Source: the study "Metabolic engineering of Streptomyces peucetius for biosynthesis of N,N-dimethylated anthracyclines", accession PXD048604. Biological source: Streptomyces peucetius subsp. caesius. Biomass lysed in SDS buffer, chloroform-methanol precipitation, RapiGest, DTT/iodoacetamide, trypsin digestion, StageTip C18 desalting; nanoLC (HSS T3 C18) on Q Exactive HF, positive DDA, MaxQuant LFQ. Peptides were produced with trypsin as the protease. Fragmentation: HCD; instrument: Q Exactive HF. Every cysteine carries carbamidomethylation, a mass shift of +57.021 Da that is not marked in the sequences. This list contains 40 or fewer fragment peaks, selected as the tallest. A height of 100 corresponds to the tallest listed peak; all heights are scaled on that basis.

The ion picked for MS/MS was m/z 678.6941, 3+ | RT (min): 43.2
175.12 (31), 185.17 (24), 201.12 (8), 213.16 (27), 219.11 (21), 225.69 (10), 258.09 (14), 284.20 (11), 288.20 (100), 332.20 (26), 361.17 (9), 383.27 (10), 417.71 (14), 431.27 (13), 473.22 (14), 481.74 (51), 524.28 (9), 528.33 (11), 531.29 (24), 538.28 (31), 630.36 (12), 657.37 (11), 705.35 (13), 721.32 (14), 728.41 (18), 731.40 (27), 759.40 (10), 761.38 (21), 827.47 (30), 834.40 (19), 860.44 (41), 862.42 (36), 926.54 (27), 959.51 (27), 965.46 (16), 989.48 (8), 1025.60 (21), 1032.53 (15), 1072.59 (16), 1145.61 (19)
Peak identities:
| m/z | ion |
|---|---|
| 175.12 | y1 |
| 288.20 | y2 |
| 531.29 | y5 |
| 630.36 | y6 |
| 731.40 | y7 |
| 860.44 | y8 |
| 959.51 | y9 |
| 1072.59 | y10 |
| 657.37 | y12 2+ |
| 721.32 | b6 |
| 361.17 | b6 2+ |
| 834.40 | b7 |
| 417.71 | b7 2+ |
| 481.74 | b8 2+ |
| 538.28 | b9 2+ |
| 473.22 | b8-NH3 2+ |
| 185.17 | internal LV-CO |
| 201.12 | internal TV |
| 213.16 | internal LV |
Proposed peptide: KPENDHLQLVETVGADIR [99%]
Molecular formula: C87H144N26O30
Monoisotopic mass: 2033.0542 Da
Error: +3.1 ppm
Intensity explained: 58%
Bonds covered: 10 of 17
Neutral mass: 2033.060 Da
Residues the ladder does not order: K1-H6, G14-D16